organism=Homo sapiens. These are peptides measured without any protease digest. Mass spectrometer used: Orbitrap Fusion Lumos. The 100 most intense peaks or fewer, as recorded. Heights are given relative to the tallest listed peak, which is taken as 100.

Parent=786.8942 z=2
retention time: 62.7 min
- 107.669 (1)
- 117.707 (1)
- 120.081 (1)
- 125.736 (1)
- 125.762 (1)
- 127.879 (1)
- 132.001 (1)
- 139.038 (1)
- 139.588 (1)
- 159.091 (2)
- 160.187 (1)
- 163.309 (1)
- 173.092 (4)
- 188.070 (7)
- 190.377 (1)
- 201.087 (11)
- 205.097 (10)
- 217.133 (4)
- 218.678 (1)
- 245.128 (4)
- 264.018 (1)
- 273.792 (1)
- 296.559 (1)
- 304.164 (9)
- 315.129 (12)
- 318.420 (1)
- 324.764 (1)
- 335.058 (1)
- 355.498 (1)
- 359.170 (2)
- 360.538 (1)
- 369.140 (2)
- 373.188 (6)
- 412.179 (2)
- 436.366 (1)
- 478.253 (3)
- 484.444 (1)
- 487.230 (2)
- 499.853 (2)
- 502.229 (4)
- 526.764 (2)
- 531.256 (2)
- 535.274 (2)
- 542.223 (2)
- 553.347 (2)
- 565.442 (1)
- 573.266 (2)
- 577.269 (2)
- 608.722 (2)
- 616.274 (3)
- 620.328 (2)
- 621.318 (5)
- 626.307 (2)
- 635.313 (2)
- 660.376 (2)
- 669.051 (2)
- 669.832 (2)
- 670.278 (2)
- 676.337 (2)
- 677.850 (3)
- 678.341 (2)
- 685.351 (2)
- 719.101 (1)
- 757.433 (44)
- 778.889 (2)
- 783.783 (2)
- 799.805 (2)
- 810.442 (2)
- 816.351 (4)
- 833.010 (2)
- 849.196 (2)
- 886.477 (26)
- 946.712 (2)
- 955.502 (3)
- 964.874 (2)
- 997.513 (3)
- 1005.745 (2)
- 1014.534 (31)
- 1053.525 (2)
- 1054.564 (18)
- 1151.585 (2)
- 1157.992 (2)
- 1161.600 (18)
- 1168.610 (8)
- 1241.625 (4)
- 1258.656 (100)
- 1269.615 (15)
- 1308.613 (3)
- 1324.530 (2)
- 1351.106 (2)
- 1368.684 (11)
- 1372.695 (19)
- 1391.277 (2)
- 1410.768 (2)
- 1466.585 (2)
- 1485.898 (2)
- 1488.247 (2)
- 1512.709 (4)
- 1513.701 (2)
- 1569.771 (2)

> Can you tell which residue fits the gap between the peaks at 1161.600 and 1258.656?
Observed difference: 97.056. Matching residue: proline (P). Residue mass: 97.053.

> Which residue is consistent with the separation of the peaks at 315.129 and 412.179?
The step is 97.050; proline (P) has residue mass 97.053 and matches it.

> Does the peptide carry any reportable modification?
None to report.

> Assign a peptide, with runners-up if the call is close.
AENPFQEPRTVVW (confidence 0.99)

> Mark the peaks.
120.081 imm(F) | 159.091 imm(W) | 173.092 a2 | 201.087 b2 | 205.097 y1 | 217.133 internal PF-28 | 245.128 internal PF | 304.164 y2 | 315.129 b3 | 359.170 internal NPF | 373.188 internal PFQ | 412.179 b4 | 487.230 internal NPFQ | 502.229 internal PFQE | 542.223 b5-17 | 553.347 internal PRTVV | 577.269 b10-17(2+) | 621.318 y10-17(2+) | 626.307 b11-18(2+) | 635.313 b11(2+) | 660.376 y5 | 670.278 b6-17 | 676.337 b12-17(2+) | 677.850 y11-18(2+) | 678.341 y11-17(2+) | 757.433 y6 | 816.351 b7 | 886.477 y7 | 997.513 y8-17 | 1014.534 y8 | 1161.600 y9 | 1241.625 y10-17 | 1258.656 y10 | 1269.615 b11 | 1368.684 b12 | 1372.695 y11

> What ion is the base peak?
Ion: y10. m/z: 1258.656. Corresponds to the last 10 residues (PFQEPRTVVW), charge 1+.

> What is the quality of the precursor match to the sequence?
Calculated m/z: 786.8939; error: +0.4 ppm.